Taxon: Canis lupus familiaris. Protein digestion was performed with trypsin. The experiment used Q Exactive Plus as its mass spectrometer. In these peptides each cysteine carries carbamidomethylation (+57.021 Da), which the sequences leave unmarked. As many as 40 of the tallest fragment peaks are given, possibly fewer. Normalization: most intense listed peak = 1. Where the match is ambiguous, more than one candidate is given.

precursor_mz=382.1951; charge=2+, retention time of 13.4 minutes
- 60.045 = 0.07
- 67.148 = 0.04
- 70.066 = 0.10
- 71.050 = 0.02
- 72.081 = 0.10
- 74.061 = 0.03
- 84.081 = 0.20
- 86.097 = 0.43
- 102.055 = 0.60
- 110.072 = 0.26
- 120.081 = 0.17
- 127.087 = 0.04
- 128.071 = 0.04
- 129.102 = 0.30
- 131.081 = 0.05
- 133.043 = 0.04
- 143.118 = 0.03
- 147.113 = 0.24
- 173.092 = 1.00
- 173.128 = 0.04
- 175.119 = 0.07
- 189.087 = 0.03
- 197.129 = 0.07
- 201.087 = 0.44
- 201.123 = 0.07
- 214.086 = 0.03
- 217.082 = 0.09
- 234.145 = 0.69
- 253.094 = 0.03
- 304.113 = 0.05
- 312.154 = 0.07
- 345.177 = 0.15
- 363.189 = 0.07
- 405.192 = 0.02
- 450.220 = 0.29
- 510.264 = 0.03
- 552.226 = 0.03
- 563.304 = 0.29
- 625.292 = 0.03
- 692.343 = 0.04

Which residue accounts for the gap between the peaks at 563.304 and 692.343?
That is a gap of 129.039, so it matches glutamate (E) (residue mass 129.043).

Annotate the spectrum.
S immonium = 60.05, K-NH3 immonium = 84.08, L/I immonium = 86.10, E immonium = 102.06, y1-H2O = 129.10, y1 = 147.11, a2 = 173.09, int(LS-CO) = 173.13, int(SE-CO) = 189.09, b2 = 201.09, int(LS) = 201.12, int(SE) = 217.08, y2 = 234.15, int(SES) = 304.11, y3-H2O = 345.18, y3 = 363.19, y4 = 450.22, y5 = 563.30, y6 = 692.34

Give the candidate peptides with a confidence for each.
AELSESK [near certain, 99%]

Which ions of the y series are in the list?
y1, y2, y3, y4, y5 and y6.